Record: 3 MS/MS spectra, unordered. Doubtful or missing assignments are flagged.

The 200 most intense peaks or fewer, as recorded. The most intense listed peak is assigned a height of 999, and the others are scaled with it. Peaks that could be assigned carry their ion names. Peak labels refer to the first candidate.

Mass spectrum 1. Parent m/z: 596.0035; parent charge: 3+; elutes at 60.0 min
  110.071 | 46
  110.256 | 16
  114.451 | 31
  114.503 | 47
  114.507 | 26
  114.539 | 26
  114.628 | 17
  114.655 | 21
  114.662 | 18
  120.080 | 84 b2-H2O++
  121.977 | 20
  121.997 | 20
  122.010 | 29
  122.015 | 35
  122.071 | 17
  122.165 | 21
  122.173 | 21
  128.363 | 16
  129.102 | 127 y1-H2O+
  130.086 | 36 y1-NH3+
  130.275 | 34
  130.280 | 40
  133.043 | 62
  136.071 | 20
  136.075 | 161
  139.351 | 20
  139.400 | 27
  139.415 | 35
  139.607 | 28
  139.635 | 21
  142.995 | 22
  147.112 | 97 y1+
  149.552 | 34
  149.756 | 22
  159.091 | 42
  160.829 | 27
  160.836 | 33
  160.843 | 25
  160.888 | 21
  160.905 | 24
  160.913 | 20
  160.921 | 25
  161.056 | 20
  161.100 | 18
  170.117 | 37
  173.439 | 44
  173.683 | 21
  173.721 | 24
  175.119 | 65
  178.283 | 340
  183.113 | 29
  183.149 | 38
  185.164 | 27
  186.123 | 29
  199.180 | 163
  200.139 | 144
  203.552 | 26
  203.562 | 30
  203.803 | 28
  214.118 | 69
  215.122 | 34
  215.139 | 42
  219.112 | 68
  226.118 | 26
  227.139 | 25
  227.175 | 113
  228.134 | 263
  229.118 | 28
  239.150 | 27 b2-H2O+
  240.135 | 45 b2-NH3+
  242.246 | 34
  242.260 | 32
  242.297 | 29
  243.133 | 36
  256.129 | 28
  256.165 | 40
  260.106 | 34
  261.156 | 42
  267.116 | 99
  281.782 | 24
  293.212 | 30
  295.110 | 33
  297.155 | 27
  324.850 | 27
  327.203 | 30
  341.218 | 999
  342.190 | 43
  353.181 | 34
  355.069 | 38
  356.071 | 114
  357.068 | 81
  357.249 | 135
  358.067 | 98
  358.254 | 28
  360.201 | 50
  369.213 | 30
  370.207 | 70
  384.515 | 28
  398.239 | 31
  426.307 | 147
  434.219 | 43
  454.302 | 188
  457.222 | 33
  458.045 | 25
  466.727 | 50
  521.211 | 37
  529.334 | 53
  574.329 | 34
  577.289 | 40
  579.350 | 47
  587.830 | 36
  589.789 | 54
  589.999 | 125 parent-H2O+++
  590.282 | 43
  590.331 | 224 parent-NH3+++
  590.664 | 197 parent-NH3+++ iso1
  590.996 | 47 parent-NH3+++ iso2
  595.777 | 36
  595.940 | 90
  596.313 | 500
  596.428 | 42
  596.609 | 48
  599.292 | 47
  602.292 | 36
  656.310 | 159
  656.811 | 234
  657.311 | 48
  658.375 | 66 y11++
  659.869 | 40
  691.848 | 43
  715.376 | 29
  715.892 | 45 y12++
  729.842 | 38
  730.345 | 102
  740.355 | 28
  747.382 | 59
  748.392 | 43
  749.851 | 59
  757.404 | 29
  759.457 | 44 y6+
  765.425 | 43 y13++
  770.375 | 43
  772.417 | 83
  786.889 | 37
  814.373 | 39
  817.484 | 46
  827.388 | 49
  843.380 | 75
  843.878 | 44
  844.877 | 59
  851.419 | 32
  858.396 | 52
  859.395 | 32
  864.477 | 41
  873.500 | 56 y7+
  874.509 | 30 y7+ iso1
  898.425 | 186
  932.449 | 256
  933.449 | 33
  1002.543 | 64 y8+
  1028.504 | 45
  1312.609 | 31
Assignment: QKVDSLLENLEKIEK (fairly confident)
Mods: none | Chemical formula: C78H136N20O27 | Theoretical neutral mass: 1784.9884 Da | Explained intensity: 13%

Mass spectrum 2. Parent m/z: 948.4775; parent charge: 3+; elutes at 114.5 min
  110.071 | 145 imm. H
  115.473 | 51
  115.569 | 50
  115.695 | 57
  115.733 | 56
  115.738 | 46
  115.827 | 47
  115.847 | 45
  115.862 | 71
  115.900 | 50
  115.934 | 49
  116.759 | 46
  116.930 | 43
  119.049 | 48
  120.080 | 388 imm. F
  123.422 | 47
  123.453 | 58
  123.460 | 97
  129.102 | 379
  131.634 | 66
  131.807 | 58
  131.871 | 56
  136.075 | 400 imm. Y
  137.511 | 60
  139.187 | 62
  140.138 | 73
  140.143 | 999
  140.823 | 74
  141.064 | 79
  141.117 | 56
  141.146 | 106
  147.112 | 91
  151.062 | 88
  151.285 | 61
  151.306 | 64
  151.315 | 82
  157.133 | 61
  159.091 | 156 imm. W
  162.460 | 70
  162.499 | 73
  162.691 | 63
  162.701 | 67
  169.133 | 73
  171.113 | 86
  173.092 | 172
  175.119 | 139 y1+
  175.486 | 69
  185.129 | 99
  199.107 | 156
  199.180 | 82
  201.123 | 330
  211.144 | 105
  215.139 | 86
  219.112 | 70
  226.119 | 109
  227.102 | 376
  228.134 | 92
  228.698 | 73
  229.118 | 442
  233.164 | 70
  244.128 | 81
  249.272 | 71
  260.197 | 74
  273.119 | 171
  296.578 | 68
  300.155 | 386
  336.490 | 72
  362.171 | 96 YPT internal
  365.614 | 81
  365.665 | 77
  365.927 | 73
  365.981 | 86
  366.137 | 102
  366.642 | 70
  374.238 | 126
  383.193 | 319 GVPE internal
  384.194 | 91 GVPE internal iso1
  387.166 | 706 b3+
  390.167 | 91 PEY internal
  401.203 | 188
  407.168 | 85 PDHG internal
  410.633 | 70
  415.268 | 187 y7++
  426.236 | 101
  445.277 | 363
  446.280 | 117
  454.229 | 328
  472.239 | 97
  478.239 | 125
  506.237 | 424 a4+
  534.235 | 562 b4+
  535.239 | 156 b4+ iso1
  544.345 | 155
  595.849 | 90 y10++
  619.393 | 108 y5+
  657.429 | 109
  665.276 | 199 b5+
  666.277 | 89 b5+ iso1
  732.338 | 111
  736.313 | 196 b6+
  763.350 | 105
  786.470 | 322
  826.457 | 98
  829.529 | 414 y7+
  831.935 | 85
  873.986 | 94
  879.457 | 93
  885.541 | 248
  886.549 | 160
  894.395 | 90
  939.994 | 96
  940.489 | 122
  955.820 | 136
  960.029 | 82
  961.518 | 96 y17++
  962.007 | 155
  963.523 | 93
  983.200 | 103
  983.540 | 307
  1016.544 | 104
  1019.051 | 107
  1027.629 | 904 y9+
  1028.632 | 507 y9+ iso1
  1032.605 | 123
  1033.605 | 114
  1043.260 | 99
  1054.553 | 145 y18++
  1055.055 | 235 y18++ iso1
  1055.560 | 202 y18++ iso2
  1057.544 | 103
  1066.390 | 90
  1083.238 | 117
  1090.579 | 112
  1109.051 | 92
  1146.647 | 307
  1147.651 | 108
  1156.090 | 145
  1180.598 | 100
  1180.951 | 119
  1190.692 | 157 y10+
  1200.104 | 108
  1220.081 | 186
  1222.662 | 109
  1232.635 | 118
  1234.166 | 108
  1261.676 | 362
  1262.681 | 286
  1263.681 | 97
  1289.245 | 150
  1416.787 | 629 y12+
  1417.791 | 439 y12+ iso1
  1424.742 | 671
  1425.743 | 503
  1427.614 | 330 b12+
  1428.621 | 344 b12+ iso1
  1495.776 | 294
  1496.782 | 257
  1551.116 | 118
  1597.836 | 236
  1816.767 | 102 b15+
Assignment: (pyro)-QFQFMAWPDHGVPEYPTPILAFLR (fairly confident)
Mods: cyclisation to pyroglutamate on the N-terminus | Chemical formula: C138H191N31O33S | Theoretical neutral mass: 2842.3941 Da | Explained intensity: 35%

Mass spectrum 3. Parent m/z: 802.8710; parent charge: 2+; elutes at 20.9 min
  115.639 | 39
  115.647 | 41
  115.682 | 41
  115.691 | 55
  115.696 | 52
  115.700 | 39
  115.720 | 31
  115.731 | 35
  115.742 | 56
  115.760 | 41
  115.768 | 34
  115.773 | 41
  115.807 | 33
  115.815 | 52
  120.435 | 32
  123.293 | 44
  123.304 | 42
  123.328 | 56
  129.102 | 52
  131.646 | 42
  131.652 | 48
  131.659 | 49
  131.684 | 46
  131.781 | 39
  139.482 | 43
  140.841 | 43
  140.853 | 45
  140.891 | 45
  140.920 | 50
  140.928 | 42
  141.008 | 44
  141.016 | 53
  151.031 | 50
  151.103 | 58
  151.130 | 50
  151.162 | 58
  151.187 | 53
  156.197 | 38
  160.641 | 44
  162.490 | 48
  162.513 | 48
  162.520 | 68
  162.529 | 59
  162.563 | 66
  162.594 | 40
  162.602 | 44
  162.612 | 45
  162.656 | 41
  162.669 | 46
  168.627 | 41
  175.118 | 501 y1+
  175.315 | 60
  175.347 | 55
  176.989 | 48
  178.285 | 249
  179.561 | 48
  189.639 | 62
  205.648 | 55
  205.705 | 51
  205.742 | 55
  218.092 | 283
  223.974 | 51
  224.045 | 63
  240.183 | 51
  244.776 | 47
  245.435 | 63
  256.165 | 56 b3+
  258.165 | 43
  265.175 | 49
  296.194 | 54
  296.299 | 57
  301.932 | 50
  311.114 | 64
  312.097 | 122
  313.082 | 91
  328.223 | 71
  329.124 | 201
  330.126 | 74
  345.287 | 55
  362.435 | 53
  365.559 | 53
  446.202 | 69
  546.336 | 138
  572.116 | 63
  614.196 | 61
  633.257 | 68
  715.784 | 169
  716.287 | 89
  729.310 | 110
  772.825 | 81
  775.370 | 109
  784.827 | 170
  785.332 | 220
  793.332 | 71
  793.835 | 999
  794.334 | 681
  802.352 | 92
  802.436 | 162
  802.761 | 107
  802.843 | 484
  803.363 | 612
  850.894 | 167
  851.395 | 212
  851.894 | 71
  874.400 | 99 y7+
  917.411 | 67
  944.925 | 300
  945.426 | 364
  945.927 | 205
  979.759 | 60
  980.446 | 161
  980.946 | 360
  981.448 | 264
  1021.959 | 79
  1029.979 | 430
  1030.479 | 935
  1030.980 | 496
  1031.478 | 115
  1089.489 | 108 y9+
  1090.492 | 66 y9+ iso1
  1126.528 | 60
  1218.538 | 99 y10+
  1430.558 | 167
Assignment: AALMESQGQQQEER (tentative)

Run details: This sample is of Homo sapiens origin. Recorded for this sample: strain: U2OS; material: cells; genotype: overexpression of TMEM55B-GFP; extract: GFP immunoprecipitation, gel bands. Protein digestion was performed with trypsin. Run on Orbitrap Fusion Lumos, fragmented with HCD.